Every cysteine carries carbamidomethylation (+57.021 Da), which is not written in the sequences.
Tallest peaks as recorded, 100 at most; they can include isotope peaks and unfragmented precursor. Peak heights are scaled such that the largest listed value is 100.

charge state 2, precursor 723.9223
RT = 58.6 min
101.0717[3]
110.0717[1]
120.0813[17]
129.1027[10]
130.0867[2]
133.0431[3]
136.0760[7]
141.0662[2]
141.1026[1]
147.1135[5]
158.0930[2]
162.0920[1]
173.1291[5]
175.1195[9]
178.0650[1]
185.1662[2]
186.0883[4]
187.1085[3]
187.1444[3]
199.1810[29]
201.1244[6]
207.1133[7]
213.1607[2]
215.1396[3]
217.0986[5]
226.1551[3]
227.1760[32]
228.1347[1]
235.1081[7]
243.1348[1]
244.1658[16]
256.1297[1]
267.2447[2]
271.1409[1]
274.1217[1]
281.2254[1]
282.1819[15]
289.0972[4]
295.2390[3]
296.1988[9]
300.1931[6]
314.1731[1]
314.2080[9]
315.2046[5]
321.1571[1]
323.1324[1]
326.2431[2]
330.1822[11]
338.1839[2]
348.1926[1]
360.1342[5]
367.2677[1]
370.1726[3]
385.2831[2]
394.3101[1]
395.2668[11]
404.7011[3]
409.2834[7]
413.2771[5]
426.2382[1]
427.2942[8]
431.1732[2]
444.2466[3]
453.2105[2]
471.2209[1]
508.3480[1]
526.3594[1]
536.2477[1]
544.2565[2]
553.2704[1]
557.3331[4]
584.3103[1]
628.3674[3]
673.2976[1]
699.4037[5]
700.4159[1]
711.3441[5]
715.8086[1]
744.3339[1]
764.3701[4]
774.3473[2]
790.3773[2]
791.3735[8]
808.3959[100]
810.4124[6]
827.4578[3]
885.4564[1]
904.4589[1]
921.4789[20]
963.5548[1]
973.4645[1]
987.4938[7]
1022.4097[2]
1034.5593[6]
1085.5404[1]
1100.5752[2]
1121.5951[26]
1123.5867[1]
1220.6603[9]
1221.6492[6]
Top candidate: ILVSLIPGTNTYR
Confidence: confident
Modified residues: none
Molecular formula: C66H111N17O19
Calculated monoisotopic mass: 1445.8242 Da
Precursor mass error: +4.0 ppm
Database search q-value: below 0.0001
Order not shown by the fragments: G8-T9, N10-T11
Identified fragments: 136.0760 = immonium Y, 158.0930 = y1-NH3+, 173.1291 = internal SL-CO, 175.1195 = y1+, 185.1662 = internal LV-CO, 187.1085 = internal VS, 199.1810 = a2+, 201.1244 = internal SL, 213.1607 = internal LV, 227.1760 = b2+, 256.1297 = internal PGT, 282.1819 = internal LVS-H2O, 296.1988 = internal SLI-H2O, 300.1931 = internal LVS, 314.2080 = internal SLI, 321.1571 = y2-NH3+, 326.2431 = b3+, 338.1839 = y2+, 370.1726 = internal PGTN, 385.2831 = a4+, 395.2668 = b4-H2O+, 404.7011 = y7++, 413.2771 = b4+, 471.2209 = internal PGTNT, 508.3480 = b5-H2O+, 526.3594 = b5+, 536.2477 = y4-NH3+, 553.2704 = y4+, 711.3441 = y6+, 790.3773 = y7-H2O+, 791.3735 = y7-NH3+, 808.3959 = y7+, 904.4589 = y8-NH3+, 921.4789 = y8+, 1034.5593 = y9+, 1121.5951 = y10+, 1220.6603 = y11+

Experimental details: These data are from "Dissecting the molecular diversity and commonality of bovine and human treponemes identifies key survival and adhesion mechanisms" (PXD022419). Recorded for this sample: material: cell pellet. The peptides result from digestion with trypsin. Recorded on Q Exactive.